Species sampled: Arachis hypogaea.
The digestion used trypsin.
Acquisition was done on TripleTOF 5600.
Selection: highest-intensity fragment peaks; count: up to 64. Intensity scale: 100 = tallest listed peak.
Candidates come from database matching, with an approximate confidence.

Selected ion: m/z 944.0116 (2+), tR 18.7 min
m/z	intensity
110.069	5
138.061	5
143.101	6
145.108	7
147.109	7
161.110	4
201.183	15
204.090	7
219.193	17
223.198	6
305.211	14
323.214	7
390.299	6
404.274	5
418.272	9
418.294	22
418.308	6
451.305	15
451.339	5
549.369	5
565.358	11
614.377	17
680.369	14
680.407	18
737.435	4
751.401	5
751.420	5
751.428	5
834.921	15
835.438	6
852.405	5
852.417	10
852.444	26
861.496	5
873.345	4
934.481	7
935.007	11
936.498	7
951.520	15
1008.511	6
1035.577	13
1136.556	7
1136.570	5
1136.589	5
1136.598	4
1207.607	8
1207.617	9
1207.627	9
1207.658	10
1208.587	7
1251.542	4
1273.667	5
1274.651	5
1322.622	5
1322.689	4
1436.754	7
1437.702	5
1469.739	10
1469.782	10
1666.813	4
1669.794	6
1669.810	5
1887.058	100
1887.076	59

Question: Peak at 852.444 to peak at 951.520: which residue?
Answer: A difference of 99.076 is observed; it matches valine (V), residue mass 99.068.

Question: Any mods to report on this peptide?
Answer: Yes, as follows: an iTRAQ 8-plex tag on the N-terminus and an iTRAQ 8-plex tag on K11.

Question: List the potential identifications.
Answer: (itraq8)-LFDGDVGQHYK(itraq8)
Estimated confidence: 99%

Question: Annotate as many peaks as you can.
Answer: 110.069 is immonium H; 305.211 is intact tag; 390.299 is a1; 418.294 is b1; 565.358 is b2; 614.377 is y2; 751.428 is y3; 852.444 is b5; 935.007 is precursor-H2O^2; 936.498 is y5; 951.520 is b6; 1008.511 is b7; 1035.577 is y6; 1136.589 is b8; 1207.627 is y8; 1273.667 is b9; 1322.689 is y9; 1469.739 is y10